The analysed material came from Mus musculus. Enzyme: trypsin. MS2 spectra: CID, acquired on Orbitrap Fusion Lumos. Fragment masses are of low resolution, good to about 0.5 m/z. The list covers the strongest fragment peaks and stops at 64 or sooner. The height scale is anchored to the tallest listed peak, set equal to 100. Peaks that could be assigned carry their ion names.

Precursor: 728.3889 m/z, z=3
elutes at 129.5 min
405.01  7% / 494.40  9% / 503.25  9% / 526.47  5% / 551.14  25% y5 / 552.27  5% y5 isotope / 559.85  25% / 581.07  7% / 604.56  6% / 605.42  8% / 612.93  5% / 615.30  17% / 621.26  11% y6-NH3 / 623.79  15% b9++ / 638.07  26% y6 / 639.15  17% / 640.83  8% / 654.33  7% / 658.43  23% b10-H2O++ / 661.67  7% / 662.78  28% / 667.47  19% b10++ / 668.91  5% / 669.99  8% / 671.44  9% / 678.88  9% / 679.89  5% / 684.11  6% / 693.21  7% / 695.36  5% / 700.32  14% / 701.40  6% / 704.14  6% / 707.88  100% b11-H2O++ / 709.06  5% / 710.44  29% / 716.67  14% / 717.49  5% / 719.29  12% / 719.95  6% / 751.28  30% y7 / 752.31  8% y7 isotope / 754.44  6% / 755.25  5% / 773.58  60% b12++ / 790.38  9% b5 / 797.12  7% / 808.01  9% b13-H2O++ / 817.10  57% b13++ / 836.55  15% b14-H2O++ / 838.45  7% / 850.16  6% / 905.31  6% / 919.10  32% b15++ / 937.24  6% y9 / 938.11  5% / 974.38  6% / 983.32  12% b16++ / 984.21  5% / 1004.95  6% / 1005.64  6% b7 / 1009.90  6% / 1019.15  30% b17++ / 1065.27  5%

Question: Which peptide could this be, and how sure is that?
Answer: [TMT6plex]-YGVQLSQIQSVISGFEAQ
Certainty: very high

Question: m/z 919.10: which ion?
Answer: m/z 919.10 = b15++; the first 15 residues (YGVQLSQIQSVISGF), charge 2+.

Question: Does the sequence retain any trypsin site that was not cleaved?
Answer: None.

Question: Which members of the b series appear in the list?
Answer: b5, b7, b9, b10, b12, b13, b15, b16 and b17.